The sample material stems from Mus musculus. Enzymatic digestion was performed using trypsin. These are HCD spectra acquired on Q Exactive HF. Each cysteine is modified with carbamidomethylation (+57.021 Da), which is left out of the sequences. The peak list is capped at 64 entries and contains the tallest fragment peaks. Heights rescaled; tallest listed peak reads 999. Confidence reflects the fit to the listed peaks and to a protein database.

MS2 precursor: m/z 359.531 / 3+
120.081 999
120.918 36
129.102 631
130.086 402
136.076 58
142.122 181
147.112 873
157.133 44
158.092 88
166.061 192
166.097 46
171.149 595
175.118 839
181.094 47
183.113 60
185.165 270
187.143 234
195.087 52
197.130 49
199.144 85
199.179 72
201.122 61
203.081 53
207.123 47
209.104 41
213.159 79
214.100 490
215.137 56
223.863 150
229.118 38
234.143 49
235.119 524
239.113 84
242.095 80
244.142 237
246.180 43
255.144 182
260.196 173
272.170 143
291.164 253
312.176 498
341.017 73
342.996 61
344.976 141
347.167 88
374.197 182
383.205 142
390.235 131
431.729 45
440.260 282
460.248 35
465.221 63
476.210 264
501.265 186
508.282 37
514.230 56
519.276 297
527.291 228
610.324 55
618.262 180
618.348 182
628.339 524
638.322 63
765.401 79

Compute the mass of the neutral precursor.
1075.571 Da, obtained as 3 × (m/z − 1.00728).

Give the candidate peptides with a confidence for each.
* ITPHTSPAPR - 0.99

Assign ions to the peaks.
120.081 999 ?
120.918 36 ?
129.102 631 ?
130.086 402 ?
136.076 58 ?
142.122 181 ?
147.112 873 ?
157.133 44 ?
158.092 88 y(1)-NH3
166.061 192 ?
166.097 46 ?
171.149 595 ?
175.118 839 y(1)
181.094 47 ?
183.113 60 ?
185.165 270 ?
187.143 234 a(2)
195.087 52 ?
197.130 49 b(2)-H2O
199.144 85 ?
199.179 72 ?
201.122 61 ?
203.081 53 ?
207.123 47 ?
209.104 41 ?
213.159 79 ?
214.100 490 ?
215.137 56 b(2)
223.863 150 ?
229.118 38 ?
234.143 49 ?
235.119 524 ?
239.113 84 ?
242.095 80 ?
244.142 237 ?
246.180 43 ?
255.144 182 y(2)-NH3
260.196 173 ?
272.170 143 y(2)
291.164 253 ?
312.176 498 ?
341.017 73 ?
342.996 61 ?
344.976 141 ?
347.167 88 ?
374.197 182 y(7)-H2O(2+)
383.205 142 y(7)(2+)
390.235 131 ?
431.729 45 y(8)(2+)
440.260 282 y(4)
460.248 35 ?
465.221 63 ?
476.210 264 ?
501.265 186 ?
508.282 37 ?
514.230 56 ?
519.276 297 ?
527.291 228 y(5)
610.324 55 y(6)-H2O
618.262 180 ?
618.348 182 ?
628.339 524 y(6)
638.322 63 ?
765.401 79 y(7)

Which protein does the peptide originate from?
PAN2-PAN3 deadenylation complex subunit Pan3 (Pan3, Q640Q5), residues 349 to 358.

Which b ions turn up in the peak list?
b2.

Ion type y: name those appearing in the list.
y1, y2, y4, y5, y6, y7 and y8.

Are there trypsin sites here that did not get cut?
None present.